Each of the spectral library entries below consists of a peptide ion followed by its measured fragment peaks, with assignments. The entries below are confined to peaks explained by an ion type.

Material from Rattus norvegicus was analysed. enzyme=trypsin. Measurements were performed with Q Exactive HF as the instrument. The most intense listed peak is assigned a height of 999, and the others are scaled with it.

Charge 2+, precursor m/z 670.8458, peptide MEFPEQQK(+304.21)
120.08 (260) imm F
199.11 (237) int PE-CO
217.13 (74) int FP-CO
227.10 (358) int PE
233.10 (349) a2+
240.10 (133) int EQ-H2O
245.13 (76) int FP
257.12 (38) int QQ
258.11 (55) int EQ
261.09 (625) b2+
305.21 (79) intact tag
355.16 (282) int PEQ
374.17 (67) int EFP
390.15 (20) b3-H2O+
408.16 (72) b3+
451.32 (795) y1+
458.26 (87) y5-H2O++
458.76 (140) y5-NH3++
483.22 (62) int PEQQ
502.23 (32) int FPEQ
561.37 (87) y2-H2O+
562.35 (254) y2-NH3+
579.38 (571) y2+
689.43 (70) y3-H2O+
690.41 (372) y3-NH3+
707.44 (463) y3+
818.47 (106) y4-H2O+
819.45 (85) y4-NH3+
836.48 (342) y4+
916.51 (45) y5-NH3+
933.53 (999) y5+
1063.58 (30) y6-NH3+
1080.60 (195) y6+
Reliability: secure